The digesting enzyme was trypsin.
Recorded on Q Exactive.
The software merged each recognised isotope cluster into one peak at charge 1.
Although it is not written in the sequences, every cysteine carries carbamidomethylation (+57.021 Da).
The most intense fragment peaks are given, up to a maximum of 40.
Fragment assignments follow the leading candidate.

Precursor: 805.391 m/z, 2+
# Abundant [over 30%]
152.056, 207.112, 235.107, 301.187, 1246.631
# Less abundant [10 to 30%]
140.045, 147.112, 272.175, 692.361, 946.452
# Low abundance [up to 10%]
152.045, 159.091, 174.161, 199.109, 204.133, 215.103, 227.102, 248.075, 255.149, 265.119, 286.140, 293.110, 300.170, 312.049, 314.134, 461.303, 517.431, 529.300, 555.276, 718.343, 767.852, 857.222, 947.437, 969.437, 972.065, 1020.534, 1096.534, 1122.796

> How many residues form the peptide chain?
14 residues in total.

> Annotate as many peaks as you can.
147.11 y1 | 199.11 internal EP-CO | 204.13 y2 | 207.11 a2 | 227.10 internal EP | 235.11 b2 | 301.19 y3 | 314.13 internal PES | 529.30 y5 | 555.28 internal PESQL | 692.36 y6 | 718.34 internal PESQLY | 1020.53 y9 | 1246.63 y11

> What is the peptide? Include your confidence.
SFEPESQLYIDPGK - secure

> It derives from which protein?
Probable H/ACA ribonucleoprotein complex subunit 1-like protein (garr-1, Q9TYK1), residues 125 to 138.

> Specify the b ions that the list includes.
b2.

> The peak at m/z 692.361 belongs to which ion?
m/z 692.361 is identified as y6, representing the last 6 residues (YIDPGK), charge 1+.

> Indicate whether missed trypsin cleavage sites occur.
Zero missed sites.